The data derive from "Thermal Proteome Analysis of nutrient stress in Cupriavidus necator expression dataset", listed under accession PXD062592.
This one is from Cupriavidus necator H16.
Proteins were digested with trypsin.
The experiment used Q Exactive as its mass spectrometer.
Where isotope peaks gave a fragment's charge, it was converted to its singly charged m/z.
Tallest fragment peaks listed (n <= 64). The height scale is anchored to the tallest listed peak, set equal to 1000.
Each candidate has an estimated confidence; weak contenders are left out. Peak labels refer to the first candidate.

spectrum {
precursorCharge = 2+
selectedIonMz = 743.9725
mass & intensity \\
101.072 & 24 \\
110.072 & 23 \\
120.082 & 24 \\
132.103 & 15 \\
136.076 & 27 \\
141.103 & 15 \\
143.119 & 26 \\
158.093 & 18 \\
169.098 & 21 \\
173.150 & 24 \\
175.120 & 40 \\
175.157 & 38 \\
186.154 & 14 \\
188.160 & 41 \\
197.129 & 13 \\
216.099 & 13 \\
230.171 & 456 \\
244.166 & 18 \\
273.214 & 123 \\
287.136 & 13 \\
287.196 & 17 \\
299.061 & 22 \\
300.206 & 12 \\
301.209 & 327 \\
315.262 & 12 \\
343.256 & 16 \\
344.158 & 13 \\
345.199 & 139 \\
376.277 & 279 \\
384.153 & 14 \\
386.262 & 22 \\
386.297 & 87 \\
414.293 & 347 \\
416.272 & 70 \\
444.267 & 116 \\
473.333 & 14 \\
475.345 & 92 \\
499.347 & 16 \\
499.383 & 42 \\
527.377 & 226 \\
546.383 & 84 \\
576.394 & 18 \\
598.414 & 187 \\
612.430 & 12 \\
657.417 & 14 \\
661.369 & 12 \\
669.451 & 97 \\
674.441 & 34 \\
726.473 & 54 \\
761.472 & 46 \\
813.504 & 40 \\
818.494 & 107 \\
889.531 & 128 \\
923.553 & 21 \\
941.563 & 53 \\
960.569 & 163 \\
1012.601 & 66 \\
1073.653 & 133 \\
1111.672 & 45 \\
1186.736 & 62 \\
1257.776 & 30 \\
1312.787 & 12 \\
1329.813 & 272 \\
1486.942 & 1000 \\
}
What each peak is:
- immonium Q, 101.072
- internal-SQ, 216.099
- cleaved tag, 230.171
- a1, 273.214
- internal-SQA, 287.136
- b1, 301.209
- internal-AGSQ, 344.158
- y1, 376.277
- a2, 386.297
- b2, 414.293
- y2, 475.345
- a3, 499.383
- b3, 527.377
- y3, 546.383
- b4, 598.414
- y4-NH3, 657.417
- b5, 669.451
- y4, 674.441
- b6, 726.473
- y5, 761.472
- b7, 813.504
- y6, 818.494
- y7, 889.531
- b8-H2O, 923.553
- b8, 941.563
- y8, 960.569
- b9, 1012.601
- y9, 1073.653
- b10, 1111.672
- y10, 1186.736
- precursor, 1486.942
Top hit: (+229.16)-AIIAAGSQAVK(+229.16)
How sure: 99%
Modified residues: a TMT 6/10/11-plex tag on the N-terminus and a TMT 6/10/11-plex tag on K11; Chemical formula: C61[13C]8H121N15[15N]2O18; Error: +1.3 ppm; Bond coverage: 10 of 10; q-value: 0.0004; Source protein: Dihydrolipoyl dehydrogenase (pdhL, Q0KBV8); Protein positions: 263-273; Organism: Cupriavidus necator; Neutral mass: 1485.930 Da